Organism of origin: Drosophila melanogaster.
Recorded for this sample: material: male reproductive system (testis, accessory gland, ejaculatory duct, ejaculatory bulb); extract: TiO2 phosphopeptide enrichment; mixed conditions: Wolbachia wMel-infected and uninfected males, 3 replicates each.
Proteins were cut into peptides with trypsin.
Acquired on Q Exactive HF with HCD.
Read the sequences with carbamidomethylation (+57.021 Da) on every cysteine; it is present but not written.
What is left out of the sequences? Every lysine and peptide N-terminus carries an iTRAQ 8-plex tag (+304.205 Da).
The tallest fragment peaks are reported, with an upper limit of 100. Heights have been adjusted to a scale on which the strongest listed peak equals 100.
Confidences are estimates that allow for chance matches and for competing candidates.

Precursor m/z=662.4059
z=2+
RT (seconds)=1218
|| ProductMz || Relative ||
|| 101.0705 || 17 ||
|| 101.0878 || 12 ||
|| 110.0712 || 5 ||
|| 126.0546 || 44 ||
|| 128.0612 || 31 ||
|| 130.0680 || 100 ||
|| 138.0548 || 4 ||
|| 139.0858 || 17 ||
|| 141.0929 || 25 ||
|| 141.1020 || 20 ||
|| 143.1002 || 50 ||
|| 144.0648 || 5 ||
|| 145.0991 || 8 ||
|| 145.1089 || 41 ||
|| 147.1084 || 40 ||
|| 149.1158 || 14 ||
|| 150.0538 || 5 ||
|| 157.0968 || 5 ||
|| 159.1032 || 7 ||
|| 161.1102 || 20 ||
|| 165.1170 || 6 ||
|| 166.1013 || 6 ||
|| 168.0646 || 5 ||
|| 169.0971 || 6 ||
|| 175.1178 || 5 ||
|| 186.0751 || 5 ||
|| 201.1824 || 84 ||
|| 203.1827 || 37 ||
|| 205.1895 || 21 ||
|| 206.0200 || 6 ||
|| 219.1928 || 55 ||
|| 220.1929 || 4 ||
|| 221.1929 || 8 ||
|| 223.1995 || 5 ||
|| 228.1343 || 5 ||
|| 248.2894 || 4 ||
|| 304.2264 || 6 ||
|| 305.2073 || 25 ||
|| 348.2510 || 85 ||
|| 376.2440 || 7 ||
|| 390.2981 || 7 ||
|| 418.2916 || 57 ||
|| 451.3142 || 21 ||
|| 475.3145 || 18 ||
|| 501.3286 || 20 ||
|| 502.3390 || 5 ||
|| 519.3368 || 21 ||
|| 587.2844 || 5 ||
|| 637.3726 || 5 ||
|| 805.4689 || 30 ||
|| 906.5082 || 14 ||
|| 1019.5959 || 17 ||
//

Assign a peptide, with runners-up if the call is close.
1. LTPAGEK, 0.90

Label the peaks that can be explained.
305.21 tag ion | 390.30 a1 | 418.29 b1 | 451.31 y1 | 501.33 b2-H2O | 519.34 b2 | 637.37 y3 | 805.47 y5 | 906.51 y6

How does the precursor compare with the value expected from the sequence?
Compared with the calculated m/z (662.4082), the error amounts to -3.5 ppm.

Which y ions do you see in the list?
y1, y3, y5 and y6.

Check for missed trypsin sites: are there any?
Zero missed sites.